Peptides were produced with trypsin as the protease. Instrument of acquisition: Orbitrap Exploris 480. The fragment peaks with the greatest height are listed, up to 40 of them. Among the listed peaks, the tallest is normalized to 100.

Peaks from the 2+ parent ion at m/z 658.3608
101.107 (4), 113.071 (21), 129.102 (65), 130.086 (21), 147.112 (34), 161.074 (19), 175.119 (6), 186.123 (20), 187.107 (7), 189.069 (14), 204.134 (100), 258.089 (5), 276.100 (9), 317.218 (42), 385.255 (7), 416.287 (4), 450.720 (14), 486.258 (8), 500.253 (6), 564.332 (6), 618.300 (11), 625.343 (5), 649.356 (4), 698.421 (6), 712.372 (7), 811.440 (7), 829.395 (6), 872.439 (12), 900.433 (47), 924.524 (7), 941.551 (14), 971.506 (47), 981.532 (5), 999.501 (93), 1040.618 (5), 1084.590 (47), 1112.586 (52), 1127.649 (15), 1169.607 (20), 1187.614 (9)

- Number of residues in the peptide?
  13 residues long.

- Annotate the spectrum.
  - 147.11: y1 +K
- 204.13: y2 +G
- 317.22: y3 +I
- 416.29: y4 +V
- 698.42: y7 +PNA
- 941.55: y9 +SR
- 1040.62: y10 +V
- 1127.65: y11 +S
- 564.33: y11++
- 189.07: b2 +GM
- 276.10: b3 +S
- 618.30: b6 +VSR
- 829.40: b8 +PN
- 900.43: b9 +A
- 450.72: b9++
- 999.50: b10 +V
- 500.25: b10++
- 1112.59: b11 +I
- 1169.61: b12 +G
- 129.10: y1-H2O
- 130.09: y1-NH3
- 186.12: y2-H2O
- 187.11: y2-NH3
- 924.52: y9-NH3
- 258.09: b3-H2O
- 161.07: a2
- 872.44: a9
- 971.51: a10
- 1084.59: a11
- 649.36: precursor-H2O++
- 101.11: Imm-K

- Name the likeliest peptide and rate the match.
  GMSVSRPNAVIGK (confidence 99%)

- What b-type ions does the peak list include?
  b2, b3, b6, b8, b9, b10, b11 and b12.